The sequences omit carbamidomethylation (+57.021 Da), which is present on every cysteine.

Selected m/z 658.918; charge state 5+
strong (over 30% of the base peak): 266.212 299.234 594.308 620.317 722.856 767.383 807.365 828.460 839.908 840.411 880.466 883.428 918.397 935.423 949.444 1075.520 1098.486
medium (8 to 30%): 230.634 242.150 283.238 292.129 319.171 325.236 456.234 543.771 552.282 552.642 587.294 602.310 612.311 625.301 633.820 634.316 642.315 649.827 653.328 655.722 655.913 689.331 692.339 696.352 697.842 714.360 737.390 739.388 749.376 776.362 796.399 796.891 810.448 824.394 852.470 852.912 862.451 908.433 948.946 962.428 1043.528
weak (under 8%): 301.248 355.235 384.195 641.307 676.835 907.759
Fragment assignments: 319.171: y3, 456.234: y4, 543.771: b10-NH3 2+, 552.282: b10 2+, 594.308: y10 2+, 625.301: b11-NH3 2+, 633.820: b11 2+, 649.827: y11-NH3 2+, 689.331: b12-NH3 2+, 696.352: PVHQAY internal, 697.842: b12 2+, 722.856: y12 2+, 796.399: y13 2+, 839.908: y14 2+, 840.411: y14 2+ iso1, 883.428: y15 2+, 948.946: y16 2+, 949.444: y16 2+ iso1
Top hit: (+43.01)-KAEAQPVHQAYQMSSFEQPFRAPYHGSR
Match confidence: 0.85
Also possible: none of these (confidence 0.15)
PTMs: carbamylation on the N-terminus | Calculated monoisotopic mass: 3289.5476 Da | Intensity explained: 29% | Bonds covered: 10 of 27 | Source protein: Zinc finger protein 148 (ZNF148, Q9UQR1) | Protein's organism: Homo sapiens | Observed mass: 3289.554 Da

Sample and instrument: Material from Homo sapiens was analysed. Sample details: strain: U2OS; treatment: hydroxyurea; time: 2 h; extract: His10-SUMO-2 conjugate purification (denaturing). The protease used was trypsin. Fragmentation = HCD.